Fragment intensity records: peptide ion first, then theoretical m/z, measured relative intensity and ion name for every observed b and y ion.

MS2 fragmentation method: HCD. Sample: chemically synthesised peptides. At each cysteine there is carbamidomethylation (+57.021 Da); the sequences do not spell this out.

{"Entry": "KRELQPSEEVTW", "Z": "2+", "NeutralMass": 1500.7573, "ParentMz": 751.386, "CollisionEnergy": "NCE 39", "Mz": [205.097,285.203,306.145,376.724,414.246,420.240,484.762,527.330,549.283,655.389,687.338,752.441,839.473,847.383,968.516,1097.559,1196.627], "intensity": [94,9,65,4,15,7,11,25,19,100,4,3,6,3,30,64,5], "annotation": ["y1+","b2+","y2+","b6++","b3+","b7++","b8++","b4+","b9++","b5+","y11++","b6+","b7+","y7+","b8+","b9+","b10+"]}

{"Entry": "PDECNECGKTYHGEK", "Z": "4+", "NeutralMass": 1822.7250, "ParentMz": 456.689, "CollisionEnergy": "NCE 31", "Mz": [147.113,213.087,235.622,276.155,307.159,317.153,333.177,342.130,360.503,367.677,431.725,460.235,470.236,494.875,497.859,502.160,540.251,559.880,576.231,604.772,616.203,633.299,661.793,734.347,741.809,745.246,862.442,919.463,1079.494,1208.536], "intensity": [42,52,17,9,2,6,91,69,16,24,15,68,63,10,2,48,100,2,3,21,39,31,29,92,40,18,7,25,3,2], "annotation": ["y1+","b2+","y4++","y2+","y8+++","y5++","y3+","b3+","y9+++","y6++","y7++","y8++","y4+","y12+++","b12+++","b4+","y9++","b14+++","y14+++","y10++","b5+","y5+","y11++","y6+","y12++","b6+","y7+","y8+","y9+","y10+"]}

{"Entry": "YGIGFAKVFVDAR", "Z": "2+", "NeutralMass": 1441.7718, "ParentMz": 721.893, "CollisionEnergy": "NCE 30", "Mz": [175.119,221.092,246.156,334.176,361.183,391.198,417.745,453.264,460.251,526.798,538.266,555.309,607.320,609.303,611.851,640.362,706.388,737.398,834.483,836.466,905.520,983.535,1052.589,1109.610,1197.630,1279.716], "intensity": [27,21,100,7,16,12,4,8,14,10,6,61,66,12,38,47,79,12,65,29,73,6,30,59,21,5], "annotation": ["y1+","b2+","y2+","b3+","y3+","b4+","y7++","y8++","y4+","y9++","b5+","y10++","y5+","b6+","y11++","y12++","y6+","b7+","y7+","b8+","y8+","b9+","y9+","y10+","b11+","y12+"]}

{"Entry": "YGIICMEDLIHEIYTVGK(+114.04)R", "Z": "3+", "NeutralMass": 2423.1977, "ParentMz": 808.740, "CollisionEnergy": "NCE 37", "Mz": [175.119,221.092,334.176,417.257,474.278,573.347,608.825,665.367,674.394,779.423,837.458,843.944,909.464,950.542,989.480,1046.022,1079.584,1216.643,1329.727,1442.811,1557.838], "intensity": [20,40,30,5,21,13,25,4,23,4,44,8,12,48,17,9,61,100,26,8,4], "annotation": ["y1+","b2+","b3+","y2+","y3+","y4+","y9++","y10++","y5+","y12++","y6+","y13++","y14++","y7+","y15++","y16++","y8+","y9+","y10+","y11+","y12+"]}

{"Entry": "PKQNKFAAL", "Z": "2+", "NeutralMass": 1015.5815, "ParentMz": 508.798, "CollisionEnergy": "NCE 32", "Mz": [132.102,203.139,226.155,274.176,298.679,354.214,372.214,407.732,421.245,443.251,460.272,468.257,549.340,596.352,663.382,743.420,791.441,814.457,885.494,919.536], "intensity": [58,67,100,8,4,36,32,69,17,80,80,17,25,31,30,19,59,37,24,39], "annotation": ["y1+","y2+","b2+","y3+","b5++","b3+","b6++","b7++","y4+","b8++","y8++","b4+","y5+","b5+","y6+","b6+","y7+","b7+","b8+","y8+"]}

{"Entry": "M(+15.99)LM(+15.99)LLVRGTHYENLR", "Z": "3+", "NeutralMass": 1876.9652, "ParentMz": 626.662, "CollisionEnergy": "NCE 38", "Mz": [175.119,261.127,288.203,402.246,408.162,416.209,531.289,573.294,622.828,679.370,694.352,735.912,809.430,831.411,865.972,989.480], "intensity": [64,26,7,19,11,8,30,10,33,59,49,100,27,19,8,26], "annotation": ["y1+","b2+","y2+","y3+","b3+","y6++","y4+","y9++","y10++","y11++","y5+","y12++","y13++","y6+","y14++","y8+"]}

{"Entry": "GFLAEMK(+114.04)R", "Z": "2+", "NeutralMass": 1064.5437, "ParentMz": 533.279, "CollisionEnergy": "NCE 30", "Mz": [175.119,205.097,318.181,374.692,389.218,417.257,431.234,504.768,548.297,677.340,748.377,861.461], "intensity": [7,32,25,3,4,6,14,2,25,54,100,35], "annotation": ["y1+","b2+","b3+","y5++","b4+","y2+","y6++","y7++","y3+","y4+","y5+","y6+"]}

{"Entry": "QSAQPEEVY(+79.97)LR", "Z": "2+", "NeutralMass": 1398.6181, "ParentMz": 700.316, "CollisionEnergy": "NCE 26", "Mz": [175.119,216.098,287.135,288.203,415.194,493.223,531.233,557.252,630.301,759.344,888.386,985.439,1184.535,1271.567], "intensity": [2,9,19,2,13,29,7,2,7,5,3,100,8,2], "annotation": ["y1+","b2+","b3+","y2+","b4+","y7++","y3+","y8++","y4+","y5+","y6+","y7+","y9+","y10+"]}

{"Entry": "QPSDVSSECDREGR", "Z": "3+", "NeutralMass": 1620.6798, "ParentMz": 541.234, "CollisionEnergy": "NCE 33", "Mz": [175.119,181.095,226.119,232.140,259.146,316.659,361.183,396.674,461.196,504.712,517.284,548.228,597.762,632.311,655.276,698.792,747.318,990.383], "intensity": [2,8,2,8,13,10,2,18,2,22,4,100,36,2,14,47,3,3], "annotation": ["y1+","y3++","b2+","y2+","y4++","y5++","y3+","y6++","y7++","y8++","y4+","y9++","y10++","y5+","y11++","y12++","y13++","b9+"]}

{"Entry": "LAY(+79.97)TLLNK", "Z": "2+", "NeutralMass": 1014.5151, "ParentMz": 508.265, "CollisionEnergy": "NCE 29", "Mz": [147.113,185.128,261.156,374.240,428.158,451.723,487.324,529.206,588.372,642.290,755.374,831.401,869.417,902.438], "intensity": [15,30,36,21,18,27,10,24,24,21,5,92,1,100], "annotation": ["y1+","b2+","y2+","y3+","b3+","y7++","y4+","b4+","y5+","b5+","b6+","y6+","b7+","y7+"]}

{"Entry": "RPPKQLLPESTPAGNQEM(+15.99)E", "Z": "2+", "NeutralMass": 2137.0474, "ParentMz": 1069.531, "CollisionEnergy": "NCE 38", "Mz": [148.060,254.161,295.096,351.214,424.138,479.309,530.319,607.367,624.359,720.452,793.936,833.536,891.351,930.588,1059.631,1146.663,1247.711,1344.763,1415.801,1472.822,1586.865], "intensity": [11,25,63,5,8,18,4,21,5,40,4,100,22,8,45,15,40,6,13,15,18], "annotation": ["y1+","b2+","y2+","b3+","y3+","b4+","b9++","b5+","b11++","b6+","b15++","b7+","y8+","b8+","b9+","b10+","b11+","b12+","b13+","b14+","b15+"]}

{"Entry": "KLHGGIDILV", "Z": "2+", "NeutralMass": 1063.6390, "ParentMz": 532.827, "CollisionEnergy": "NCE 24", "Mz": [118.086,231.170,361.203,379.245,417.745,474.287,606.372,686.408,721.399,823.467,834.483,947.567], "intensity": [8,22,5,3,45,100,3,1,9,2,67,20], "annotation": ["y1+","y2+","b7++","b3+","b8++","b9++","b6+","y7+","b7+","y8+","b8+","b9+"]}

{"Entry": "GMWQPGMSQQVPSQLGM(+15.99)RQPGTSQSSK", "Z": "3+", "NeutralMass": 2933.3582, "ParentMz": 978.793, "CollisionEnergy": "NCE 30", "Mz": [189.069,234.145,321.177,375.149,503.207,536.267,640.307,696.849,788.322,791.389,804.394,852.920,902.455,966.484,1030.513,1074.029,1075.549,1139.549,1168.060,1200.056,1216.586,1279.606,1280.616,1704.833], "intensity": [4,3,3,26,11,5,3,3,3,16,3,41,9,7,4,13,4,3,8,3,100,4,3,8], "annotation": ["b2+","y2+","y3+","b3+","b4+","y5+","y12++","y13++","b7+","y8+","y15++","y16++","y17++","y18++","y19++","y20++","y10+","y21++","y22++","b22++","y23++","y12+","y24++","y16+"]}